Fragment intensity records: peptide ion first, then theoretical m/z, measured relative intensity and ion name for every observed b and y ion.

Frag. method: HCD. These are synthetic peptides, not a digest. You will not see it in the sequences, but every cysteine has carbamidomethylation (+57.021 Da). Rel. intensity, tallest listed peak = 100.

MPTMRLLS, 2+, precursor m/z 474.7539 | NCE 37
720.407, 100 (y6)
817.460, 91 (y7)
619.360, 32 (y5)
409.234, 17 (y7²⁺)
106.050, 9 (y1)
488.319, 6 (y4)
617.290, 3 (b5)
330.148, 3 (b3)
229.101, 3 (b2)
219.134, 3 (y2)
309.149, 1 (b5²⁺)

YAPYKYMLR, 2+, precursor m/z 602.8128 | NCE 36
710.402, 100 (y5)
970.518, 92 (y7)
873.465, 81 (y6)
582.307, 79 (y4)
485.763, 58 (y7²⁺)
175.119, 31 (y1)
419.243, 14 (y3)
437.236, 13 (y6²⁺)
235.108, 12 (b2)
521.281, 11 (y8²⁺)
355.705, 8 (y5²⁺)
1041.555, 5 (y8)
288.203, 2 (y2)

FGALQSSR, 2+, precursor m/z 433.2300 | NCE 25
477.242, 100 (y4)
718.384, 95 (y7)
205.097, 73 (b2)
276.134, 70 (b3)
590.326, 69 (y5)
661.363, 59 (y6)
349.183, 43 (y3)
295.666, 10 (y5²⁺)
389.218, 8 (b4)
262.151, 6 (y2)
331.185, 5 (y6²⁺)
175.119, 4 (y1)
239.124, 3 (y4²⁺)
517.277, 3 (b5)
359.696, 3 (y7²⁺)
604.309, 1 (b6)

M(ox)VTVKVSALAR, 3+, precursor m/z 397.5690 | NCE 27
517.309, 100 (y5)
616.378, 47 (y6)
472.798, 47 (y9²⁺)
372.740, 41 (y7²⁺)
359.240, 32 (y3)
430.277, 31 (y4)
744.473, 25 (y7)
246.156, 20 (y2)
522.332, 18 (y10²⁺)
175.119, 12 (y1)
247.111, 12 (b2)
422.274, 9 (y8²⁺)
348.159, 5 (b3)
180.124, 3 (y3²⁺)
259.158, 3 (y5²⁺)
308.692, 2 (y6²⁺)
447.227, 2 (b4)
843.541, 2 (y8)
674.391, 2 (b6)
575.322, 2 (b5)
381.215, 1 (b7²⁺)
215.642, 1 (y4²⁺)
337.699, 1 (b6²⁺)

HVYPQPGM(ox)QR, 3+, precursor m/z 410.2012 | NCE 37
400.198, 100 (b3)
175.119, 69 (y1)
237.135, 58 (b2)
604.287, 31 (y5)
507.234, 17 (y4)
303.178, 11 (y2)
302.647, 6 (y5²⁺)